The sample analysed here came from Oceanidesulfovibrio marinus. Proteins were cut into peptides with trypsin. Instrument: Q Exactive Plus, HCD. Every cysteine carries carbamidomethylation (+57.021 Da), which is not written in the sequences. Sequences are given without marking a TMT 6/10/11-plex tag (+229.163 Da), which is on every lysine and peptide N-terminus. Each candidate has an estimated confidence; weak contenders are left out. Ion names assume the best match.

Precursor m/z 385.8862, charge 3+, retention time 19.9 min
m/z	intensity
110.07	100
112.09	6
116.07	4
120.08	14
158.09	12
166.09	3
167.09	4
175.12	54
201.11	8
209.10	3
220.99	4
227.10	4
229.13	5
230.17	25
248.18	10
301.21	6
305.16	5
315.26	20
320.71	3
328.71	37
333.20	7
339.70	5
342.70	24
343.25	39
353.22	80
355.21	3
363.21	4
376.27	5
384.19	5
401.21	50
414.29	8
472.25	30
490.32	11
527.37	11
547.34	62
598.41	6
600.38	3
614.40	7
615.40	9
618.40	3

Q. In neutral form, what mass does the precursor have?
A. 1154.637 Da = 3 × (m/z − 1.00728).

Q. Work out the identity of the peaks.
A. 175.12 (y1) | 401.21 (y3) | 201.11 (y3 2+) | 472.25 (y4) | 305.16 (y5 2+) | 343.25 (b1) | 490.32 (b2) | 547.34 (b3) | 342.70 (b4 2+) | 158.09 (y1-NH3) | 384.19 (y3-NH3) | 315.26 (a1) | 209.10 (internal HA) | 227.10 (internal PE) | 110.07 (Imm-H) | 112.09 (Imm-R-NH3) | 120.08 (Imm-F) | 230.17 (whole tag)

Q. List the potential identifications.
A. IFGHAPER, probability 0.99

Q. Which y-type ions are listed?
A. y1, y3, y4 and y5.